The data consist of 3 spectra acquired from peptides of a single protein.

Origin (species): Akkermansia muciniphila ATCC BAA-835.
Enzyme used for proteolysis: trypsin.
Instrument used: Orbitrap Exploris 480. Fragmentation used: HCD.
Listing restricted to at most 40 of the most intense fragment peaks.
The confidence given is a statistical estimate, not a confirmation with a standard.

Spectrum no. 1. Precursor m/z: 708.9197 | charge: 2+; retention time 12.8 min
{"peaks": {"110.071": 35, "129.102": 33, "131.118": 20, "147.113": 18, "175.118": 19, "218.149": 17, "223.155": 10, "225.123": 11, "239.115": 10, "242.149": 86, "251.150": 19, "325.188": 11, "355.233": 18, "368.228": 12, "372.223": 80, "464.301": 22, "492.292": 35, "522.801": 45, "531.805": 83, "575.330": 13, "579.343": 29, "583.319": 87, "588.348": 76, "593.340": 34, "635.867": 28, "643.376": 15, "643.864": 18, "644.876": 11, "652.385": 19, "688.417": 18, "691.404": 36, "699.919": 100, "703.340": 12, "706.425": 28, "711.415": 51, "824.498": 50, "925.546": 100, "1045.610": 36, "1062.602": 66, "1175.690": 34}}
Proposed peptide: LQLHTIKPNPGAK
Confidence: 99%
Peak labels: 147.113 y1 | 218.149 y2 | 372.223 y4 | 583.319 y6 | 711.415 y7 | 824.498 y8 | 925.546 y9 | 1062.602 y10 | 531.805 y10²⁺ | 1175.690 y11 | 588.348 y11²⁺ | 242.149 b2 | 355.233 b3 | 492.292 b4 | 593.340 b5 | 706.425 b6 | 1045.610 b9 | 635.867 b12²⁺ | 129.102 y1-H2O | 522.801 y10-H2O²⁺ | 579.343 y11-H2O²⁺ | 643.376 y12-H2O²⁺ | 643.864 y12-NH3²⁺ | 225.123 b2-NH3 | 575.330 b5-H2O | 688.417 b6-H2O | 464.301 a4 | 699.919 precursor-H2O²⁺ | 223.155 internal LH-CO | 239.115 internal HT | 251.150 internal LH | 110.071 imm H

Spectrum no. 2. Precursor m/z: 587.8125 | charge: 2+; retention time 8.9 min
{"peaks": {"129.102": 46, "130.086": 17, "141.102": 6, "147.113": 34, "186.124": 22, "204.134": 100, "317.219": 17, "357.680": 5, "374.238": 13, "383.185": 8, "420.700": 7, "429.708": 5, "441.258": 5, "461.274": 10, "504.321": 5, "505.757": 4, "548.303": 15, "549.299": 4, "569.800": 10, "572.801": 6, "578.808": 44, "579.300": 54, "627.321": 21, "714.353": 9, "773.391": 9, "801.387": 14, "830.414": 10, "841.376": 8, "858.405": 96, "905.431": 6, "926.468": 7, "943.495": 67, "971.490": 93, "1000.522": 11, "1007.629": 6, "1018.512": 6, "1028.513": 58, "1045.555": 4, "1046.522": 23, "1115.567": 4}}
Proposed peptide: RLGNGESSGLGK
Confidence: 99%
Peak labels: 147.113 y1 | 204.134 y2 | 317.219 y3 | 374.238 y4 | 461.274 y5 | 548.303 y6 | 905.431 y10 | 1018.512 y11 | 441.258 b4 | 627.321 b6 | 714.353 b7 | 357.680 b7²⁺ | 801.387 b8 | 858.405 b9 | 429.708 b9²⁺ | 971.490 b10 | 1028.513 b11 | 129.102 y1-H2O | 130.086 y1-NH3 | 186.124 y2-H2O | 841.376 b9-NH3 | 420.700 b9-H2O²⁺ | 505.757 b11-H2O²⁺ | 773.391 a8 | 830.414 a9 | 943.495 a10 | 1000.522 a11 | 578.808 precursor-H2O²⁺ | 579.300 precursor-NH3²⁺

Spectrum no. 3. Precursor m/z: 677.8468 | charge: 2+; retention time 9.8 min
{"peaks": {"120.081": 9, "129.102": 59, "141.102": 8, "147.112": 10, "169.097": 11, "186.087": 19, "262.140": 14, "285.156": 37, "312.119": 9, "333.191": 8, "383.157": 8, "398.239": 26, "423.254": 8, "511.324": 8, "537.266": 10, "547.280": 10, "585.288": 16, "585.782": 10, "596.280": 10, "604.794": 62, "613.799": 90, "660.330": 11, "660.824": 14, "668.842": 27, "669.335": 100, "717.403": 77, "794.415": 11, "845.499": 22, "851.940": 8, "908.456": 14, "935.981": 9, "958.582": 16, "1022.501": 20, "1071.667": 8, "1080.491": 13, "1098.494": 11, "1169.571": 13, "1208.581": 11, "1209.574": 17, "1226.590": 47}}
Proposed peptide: KGFNNTRFQDK
Confidence: 99%
Peak labels: 147.112 y1 | 262.140 y2 | 537.266 y4 | 794.415 y6 | 908.456 y7 | 1022.501 y8 | 1169.571 y9 | 585.288 y9²⁺ | 1226.590 y10 | 613.799 y10²⁺ | 333.191 b3 | 547.280 b9²⁺ | 1208.581 b10 | 604.794 b10²⁺ | 129.102 y1-H2O | 1209.574 y10-NH3 | 169.097 b2-NH3 | 596.280 b10-NH3²⁺ | 668.842 precursor-H2O²⁺ | 669.335 precursor-NH3²⁺ | 120.081 imm F

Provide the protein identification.
Large ribosomal subunit protein uL15 (rplO, B2UQM8).

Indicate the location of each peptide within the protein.
LQLHTIKPNPGAK (2-14), RLGNGESSGLGK (19-30), KGFNNTRFQDK (65-75).

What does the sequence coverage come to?
Coverage 24% (36/152 residues).